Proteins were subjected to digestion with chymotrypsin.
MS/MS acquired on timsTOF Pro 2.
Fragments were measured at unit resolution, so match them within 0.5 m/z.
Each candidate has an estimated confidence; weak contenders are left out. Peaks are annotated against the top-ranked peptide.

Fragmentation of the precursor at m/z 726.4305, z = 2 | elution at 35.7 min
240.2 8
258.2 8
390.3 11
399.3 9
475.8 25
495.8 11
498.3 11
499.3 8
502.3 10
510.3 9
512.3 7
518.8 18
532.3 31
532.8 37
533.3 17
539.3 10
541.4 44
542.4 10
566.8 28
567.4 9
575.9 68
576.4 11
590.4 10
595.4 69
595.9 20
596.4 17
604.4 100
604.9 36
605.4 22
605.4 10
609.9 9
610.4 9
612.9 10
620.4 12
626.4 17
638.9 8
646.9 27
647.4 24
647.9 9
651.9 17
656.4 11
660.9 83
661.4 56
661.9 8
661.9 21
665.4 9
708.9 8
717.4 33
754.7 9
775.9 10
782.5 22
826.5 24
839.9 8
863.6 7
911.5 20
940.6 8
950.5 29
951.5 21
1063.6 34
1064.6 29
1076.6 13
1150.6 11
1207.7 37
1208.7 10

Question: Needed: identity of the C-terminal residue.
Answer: Leucine or isoleucine, written L/I.

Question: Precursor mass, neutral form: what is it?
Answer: 1450.846 Da, where the mass equals 2 times (m/z − 1.00728).

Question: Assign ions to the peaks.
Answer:
502.3: y(5)+
911.5: y(10)+
626.4: y(13)++
541.4: b(5)+
782.5: b(8)+
950.5: b(10)+
475.8: b(10)++
1063.6: b(11)+
532.3: b(11)++
1150.6: b(12)+
575.9: b(12)++
1207.7: b(13)+
604.4: b(13)++
620.4: b(6)-H2O+
610.4: a(6)+
660.9: b(14)++ or y(14)-H2O++
717.4: p-H2O++
542.4: b(5)+ isotope
951.5: b(10)+ isotope
1208.7: b(13)+ isotope

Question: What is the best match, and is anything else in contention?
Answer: LSALRPSGPALSGLL (confidence 99%)

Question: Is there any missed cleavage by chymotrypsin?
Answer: 4 (after L1, L4, L11 and L14).

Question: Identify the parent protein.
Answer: Phosphopantothenate--cysteine ligase (PPCS, Q9HAB8), residues 102 to 116.